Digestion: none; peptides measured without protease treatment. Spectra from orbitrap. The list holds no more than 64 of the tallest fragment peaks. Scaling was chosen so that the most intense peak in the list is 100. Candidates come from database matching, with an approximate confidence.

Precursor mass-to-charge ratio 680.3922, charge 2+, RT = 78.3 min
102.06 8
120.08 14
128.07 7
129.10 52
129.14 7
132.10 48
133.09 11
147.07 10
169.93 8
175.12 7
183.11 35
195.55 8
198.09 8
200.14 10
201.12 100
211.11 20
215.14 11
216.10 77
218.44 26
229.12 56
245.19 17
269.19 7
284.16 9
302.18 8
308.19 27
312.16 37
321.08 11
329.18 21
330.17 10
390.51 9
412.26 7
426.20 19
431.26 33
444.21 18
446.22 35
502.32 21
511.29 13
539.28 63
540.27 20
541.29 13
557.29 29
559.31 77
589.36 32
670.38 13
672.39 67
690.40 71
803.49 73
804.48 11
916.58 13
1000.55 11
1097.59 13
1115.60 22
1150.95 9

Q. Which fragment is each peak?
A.
132.10,y1 +L
245.19,y2 +L
502.32,y4 +KE
589.36,y5 +S
690.40,y6 +T
803.49,y7 +I
916.58,y8 +I
229.12,b2 +EV
330.17,b3 +T
444.21,b4 +N
557.29,b5 +I
670.38,b6 +I
1115.60,b10
672.39,y6-18
211.11,b2-18
312.16,b3-18
426.20,b4-18
539.28,b5-18
540.27,b5-17
1097.59,b10-18
102.06,a1
201.12,a2
198.09,internal TN-18
215.14,internal IT
216.10,internal TN
329.18,internal TNI
446.22,internal TSKE

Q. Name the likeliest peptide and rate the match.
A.
  EVTNIITSKELL (confidence 0.99)